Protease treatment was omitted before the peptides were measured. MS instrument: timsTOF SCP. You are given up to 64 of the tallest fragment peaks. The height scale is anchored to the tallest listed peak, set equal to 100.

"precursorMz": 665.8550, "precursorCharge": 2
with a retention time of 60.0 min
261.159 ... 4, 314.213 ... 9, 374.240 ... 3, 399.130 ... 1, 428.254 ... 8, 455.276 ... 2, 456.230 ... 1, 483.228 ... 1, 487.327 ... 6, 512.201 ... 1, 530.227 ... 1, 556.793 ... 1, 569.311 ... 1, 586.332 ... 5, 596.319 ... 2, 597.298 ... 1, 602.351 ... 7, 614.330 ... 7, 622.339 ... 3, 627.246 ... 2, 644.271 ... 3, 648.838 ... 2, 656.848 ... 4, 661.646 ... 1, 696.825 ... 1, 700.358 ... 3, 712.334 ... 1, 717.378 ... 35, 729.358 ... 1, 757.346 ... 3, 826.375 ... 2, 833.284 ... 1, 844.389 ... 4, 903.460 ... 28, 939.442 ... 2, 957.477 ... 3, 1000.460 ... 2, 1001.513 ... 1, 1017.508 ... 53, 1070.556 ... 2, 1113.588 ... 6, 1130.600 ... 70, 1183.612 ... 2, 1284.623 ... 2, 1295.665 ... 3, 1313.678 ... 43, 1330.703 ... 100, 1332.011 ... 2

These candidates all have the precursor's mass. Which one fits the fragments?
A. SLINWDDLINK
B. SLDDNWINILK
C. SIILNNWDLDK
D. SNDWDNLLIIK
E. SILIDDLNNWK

Option: A; peptide: SLINWDDLINK. Number of matched b and y ions: 16 for A, 4 for B, 4 for C, 1 for D and 4 for E.

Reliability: 99%
Assigned peaks: y2 = 261.16; b3 = 314.21; y3 = 374.24; b4 = 428.25; y4 = 487.33; internal WDDL = 530.23; y9-H2O^2 = 556.79; a5 = 586.33; b5-H2O = 596.32; b5-NH3 = 597.30; y5 = 602.35; b5 = 614.33; y10^2 = 622.34; p-H2O^2 = 656.85; y6-NH3 = 700.36; b6-NH3 = 712.33; y6 = 717.38; b6 = 729.36; b7-H2O = 826.38; b7 = 844.39; y7 = 903.46; b8-H2O = 939.44; b8 = 957.48; y8-NH3 = 1000.46; y8 = 1017.51; b9 = 1070.56; y9-NH3 = 1113.59; y9 = 1130.60; p = 1330.70